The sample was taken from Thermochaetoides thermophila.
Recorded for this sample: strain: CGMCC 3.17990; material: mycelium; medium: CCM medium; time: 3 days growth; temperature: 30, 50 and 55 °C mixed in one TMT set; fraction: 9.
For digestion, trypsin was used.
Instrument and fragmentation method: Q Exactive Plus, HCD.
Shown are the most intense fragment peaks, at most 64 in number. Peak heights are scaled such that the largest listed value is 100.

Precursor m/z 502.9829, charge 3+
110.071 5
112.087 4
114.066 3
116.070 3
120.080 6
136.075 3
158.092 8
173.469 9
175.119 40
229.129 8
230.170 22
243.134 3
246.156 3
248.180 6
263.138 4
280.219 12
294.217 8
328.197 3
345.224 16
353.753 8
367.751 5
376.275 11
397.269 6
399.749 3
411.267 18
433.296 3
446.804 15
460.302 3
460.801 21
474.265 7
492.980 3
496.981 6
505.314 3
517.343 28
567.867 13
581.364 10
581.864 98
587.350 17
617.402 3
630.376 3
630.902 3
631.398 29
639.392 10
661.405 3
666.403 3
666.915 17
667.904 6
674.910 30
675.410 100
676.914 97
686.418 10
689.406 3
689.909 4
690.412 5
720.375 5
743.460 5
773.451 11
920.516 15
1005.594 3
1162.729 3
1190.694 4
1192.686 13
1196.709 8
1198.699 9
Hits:
1) [+229.1629]-K[+229.1629]FSVLEVAR, probability 0.99
Modifications: a TMT 6/10/11-plex tag on the N-terminus and a TMT 6/10/11-plex tag on K1 | Elemental formula: C64[13C]8H121N15[15N]2O17 | Mass error: -4.4 ppm | Share of listed intensity explained: 48% | Bond coverage: 8 of 8 | Taxon: Chaetomium thermophilum | Observed mass: 1505.927 Da | Order taken from the database: none
Peaks accounted for: 175.119 (y1); 246.156 (y2); 345.224 (y3); 474.265 (y4); 587.350 (y5); 686.418 (y6); 773.451 (y7); 920.516 (y8); 294.217 (b1²⁺); 367.751 (b2²⁺); 411.267 (b3²⁺); 460.801 (b4²⁺); 517.343 (b5²⁺); 1162.729 (b6); 581.864 (b6²⁺); 631.398 (b7²⁺); 666.915 (b8²⁺); 158.092 (y1-NH3); 229.129 (y2-NH3); 328.197 (y3-NH3); 496.981 (precursor-H2O³⁺); 243.134 (internal LE); 112.087 (Imm-R-NH3); 120.080 (Imm-F); 230.170 (tag ion)